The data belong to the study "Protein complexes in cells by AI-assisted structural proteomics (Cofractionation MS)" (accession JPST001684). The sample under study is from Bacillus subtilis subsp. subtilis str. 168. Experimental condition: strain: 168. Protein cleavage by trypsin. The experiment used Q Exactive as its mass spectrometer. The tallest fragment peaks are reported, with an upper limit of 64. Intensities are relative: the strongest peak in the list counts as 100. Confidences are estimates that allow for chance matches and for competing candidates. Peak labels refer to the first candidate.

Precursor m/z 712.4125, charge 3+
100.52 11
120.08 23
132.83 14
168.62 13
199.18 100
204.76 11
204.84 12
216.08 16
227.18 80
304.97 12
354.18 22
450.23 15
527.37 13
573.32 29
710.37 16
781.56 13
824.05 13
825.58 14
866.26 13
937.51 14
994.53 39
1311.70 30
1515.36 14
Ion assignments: 120.08 = imm. F | 199.18 = a2 | 227.18 = b2 | 573.32 = y5 | 710.37 = y6 | 937.51 = y8 | 994.53 = y9 | 1311.70 = y12
Proposed peptide: ILLNGSLIGFIGQVHPSLEK
Match probability: 0.90
Also possible: none
Mods: none
Elemental formula: C99H163N25O27
Protein's organism: Bacillus subtilis
Peptide ends: one end was not made by the enzyme